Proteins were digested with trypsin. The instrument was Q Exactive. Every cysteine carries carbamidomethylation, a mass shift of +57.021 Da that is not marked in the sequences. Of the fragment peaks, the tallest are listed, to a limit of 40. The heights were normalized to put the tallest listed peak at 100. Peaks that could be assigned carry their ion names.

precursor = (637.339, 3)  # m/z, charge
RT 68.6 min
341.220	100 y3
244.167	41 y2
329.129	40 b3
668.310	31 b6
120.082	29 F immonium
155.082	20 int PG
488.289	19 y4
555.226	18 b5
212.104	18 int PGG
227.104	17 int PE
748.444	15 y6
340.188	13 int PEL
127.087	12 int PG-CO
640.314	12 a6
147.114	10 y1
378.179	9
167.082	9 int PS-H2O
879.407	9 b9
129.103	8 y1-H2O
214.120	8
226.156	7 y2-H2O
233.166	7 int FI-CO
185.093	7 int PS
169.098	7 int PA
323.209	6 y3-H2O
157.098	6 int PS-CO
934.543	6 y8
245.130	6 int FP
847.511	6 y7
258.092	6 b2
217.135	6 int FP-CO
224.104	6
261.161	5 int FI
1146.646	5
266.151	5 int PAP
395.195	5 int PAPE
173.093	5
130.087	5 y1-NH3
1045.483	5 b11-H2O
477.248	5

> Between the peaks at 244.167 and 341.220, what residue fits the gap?
The residue mass of proline (P) is 97.053, which matches the gap of 97.053.

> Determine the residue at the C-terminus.
Lysine, i.e. K.

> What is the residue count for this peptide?
Number of residues: 18.

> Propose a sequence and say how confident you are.
CPAPELPGGPSVFIFPPK, confident, 99%

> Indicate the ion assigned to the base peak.
You are looking at y3 at m/z 341.220, which corresponds to the last 3 residues (PPK), charge 1+.

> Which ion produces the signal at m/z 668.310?
What appears at m/z 668.310 is b6, namely the first 6 residues (CPAPEL), charge 1+.

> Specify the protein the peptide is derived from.
Immunoglobulin heavy constant mu (IGHM, H9GZQ9), residues 236 to 253.